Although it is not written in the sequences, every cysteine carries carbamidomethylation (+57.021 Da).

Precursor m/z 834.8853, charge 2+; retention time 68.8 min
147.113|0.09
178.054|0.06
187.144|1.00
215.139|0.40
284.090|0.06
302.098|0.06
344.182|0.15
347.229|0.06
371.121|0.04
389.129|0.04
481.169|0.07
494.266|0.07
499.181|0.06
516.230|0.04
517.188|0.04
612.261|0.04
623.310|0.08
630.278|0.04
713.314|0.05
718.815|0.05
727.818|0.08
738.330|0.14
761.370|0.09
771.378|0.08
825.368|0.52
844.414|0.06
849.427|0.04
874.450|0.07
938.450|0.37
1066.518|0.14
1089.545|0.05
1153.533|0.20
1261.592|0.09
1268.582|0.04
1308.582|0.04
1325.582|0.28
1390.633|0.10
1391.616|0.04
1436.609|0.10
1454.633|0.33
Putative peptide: TIEGDSQLSDEM[Oxidation]SIK
How sure: almost certain, 99%
PTMs: oxidation on M12 | Error: +0.0 ppm | Share of listed intensity explained: 90% | Cleavages seen: 12 of 14 | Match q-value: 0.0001 | Source protein: Clustered mitochondria protein 1 (CLU1, Q03690) | Protein's organism: Saccharomyces cerevisiae | Precursor neutral mass: 1667.756 Da
Marked peaks:
mz,ion
147.113,y1
187.144,a2
215.139,b2
284.090,internal EGD-H2O
302.098,internal EGD
344.182,b3
347.229,y3
389.129,internal EGDS
494.266,y4
516.230,b5
623.310,y5
713.314,b7-H2O
718.815,y13-H2O++
727.818,y13++
738.330,y6
761.370,y7-CH4SO
825.368,y7
844.414,b8
874.450,y8-CH4SO
938.450,y8
1066.518,y9
1089.545,y10-CH4SO
1153.533,y10
1261.592,y12-CH4SO
1268.582,y11
1325.582,y12
1390.633,y13-CH4SO
1436.609,y13-H2O
1454.633,y13

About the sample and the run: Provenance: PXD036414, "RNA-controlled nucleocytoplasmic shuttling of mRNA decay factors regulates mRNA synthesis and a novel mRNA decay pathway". The sample derives from Saccharomyces cerevisiae. Sample details: treatment: anti-FLAG pull-down (bait Xrn1-FLAG); extract: SDS-PAGE in-gel tryptic digest. Digestion: trypsin. Data were collected with HCD fragmentation on Q Exactive.